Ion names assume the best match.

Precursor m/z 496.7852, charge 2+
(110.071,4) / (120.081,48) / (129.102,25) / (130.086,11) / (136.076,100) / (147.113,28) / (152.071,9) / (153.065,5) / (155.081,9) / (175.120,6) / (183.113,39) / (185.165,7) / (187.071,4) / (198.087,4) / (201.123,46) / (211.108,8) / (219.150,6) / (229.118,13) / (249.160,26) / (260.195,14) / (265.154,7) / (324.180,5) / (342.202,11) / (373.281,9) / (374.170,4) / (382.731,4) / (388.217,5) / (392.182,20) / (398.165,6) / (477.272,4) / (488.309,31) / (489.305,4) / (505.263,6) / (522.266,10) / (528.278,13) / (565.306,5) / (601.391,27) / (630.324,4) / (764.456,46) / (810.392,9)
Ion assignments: 147.113 y1 | 260.195 y2 | 373.281 y3 | 488.309 y4 | 601.391 y5 | 764.456 y6 | 382.731 y6^2 | 229.118 b2 | 392.182 b3 | 505.263 b4 | 129.102 y1-H2O | 130.086 y1-NH3 | 211.108 b2-H2O | 374.170 b3-H2O | 201.123 a2 | 477.272 a4 | 342.202 int LDL | 136.076 Y immonium
Peptide matches:
1) EVYLDLLK 0.99
Mods: none | Theoretical neutral mass: 991.5590 Da | Precursor mass error: -3.2 ppm | Share of listed intensity explained: 63% | Bond coverage: 6 of 7 | Precursor neutral mass: 991.556 Da | Stretches of unproven order: E1-V2

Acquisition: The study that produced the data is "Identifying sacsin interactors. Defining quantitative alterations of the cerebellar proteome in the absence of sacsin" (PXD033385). Species in the dataset: Homo sapiens and Mus musculus. Mouse cerebellum lysed in 8 M urea, in-solution trypsin digestion, label-free nLC-ESI-MS/MS on Orbitrap Exploris 480; sacsin immunoprecipitation eluates from differentiated SH-SY5Y cells analysed on Q Exactive HF. Conditions of this sample: strain: C57BL/6; material: cerebellum; genotype: wild type; extract: whole tissue lysate (8 M urea); method: Orbitrap Exploris 480. The peptides come from proteins digested with trypsin. Fragmentation was carried out by HCD.